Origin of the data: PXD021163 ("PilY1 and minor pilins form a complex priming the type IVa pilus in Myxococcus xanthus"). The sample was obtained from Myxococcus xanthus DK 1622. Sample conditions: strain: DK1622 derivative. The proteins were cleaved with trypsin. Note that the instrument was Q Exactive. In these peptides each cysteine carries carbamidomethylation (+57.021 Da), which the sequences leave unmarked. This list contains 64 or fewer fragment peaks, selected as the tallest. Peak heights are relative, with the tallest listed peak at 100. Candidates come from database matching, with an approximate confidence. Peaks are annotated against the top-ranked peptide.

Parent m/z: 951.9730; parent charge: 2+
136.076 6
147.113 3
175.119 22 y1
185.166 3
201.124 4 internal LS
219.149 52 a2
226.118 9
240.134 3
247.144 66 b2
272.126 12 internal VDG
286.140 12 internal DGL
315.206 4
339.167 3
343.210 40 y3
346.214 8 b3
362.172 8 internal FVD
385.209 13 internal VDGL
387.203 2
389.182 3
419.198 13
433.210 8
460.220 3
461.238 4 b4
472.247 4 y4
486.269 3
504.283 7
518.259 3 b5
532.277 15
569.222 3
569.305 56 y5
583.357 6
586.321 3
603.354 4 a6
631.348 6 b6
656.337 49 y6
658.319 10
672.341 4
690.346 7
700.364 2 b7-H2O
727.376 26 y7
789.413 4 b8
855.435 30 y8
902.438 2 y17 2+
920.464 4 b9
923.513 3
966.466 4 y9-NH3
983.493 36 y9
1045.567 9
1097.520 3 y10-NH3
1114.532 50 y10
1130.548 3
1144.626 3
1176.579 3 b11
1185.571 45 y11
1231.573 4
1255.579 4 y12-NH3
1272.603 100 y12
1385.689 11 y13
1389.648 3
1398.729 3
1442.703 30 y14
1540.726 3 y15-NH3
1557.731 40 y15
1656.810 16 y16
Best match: VFVDGLSAMQQASPEPAR (confidence 99%)
Monoisotopic mass: 1901.9305 Da
Mass error: +0.5 ppm
Explained intensity: 84%
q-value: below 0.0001
Protein: non-specific serine/threonine protein kinase (MXAN_0709, Q1DEE6)
Location: 360-377
Taxon: Myxococcus xanthus
Order taken from the database: P16-A17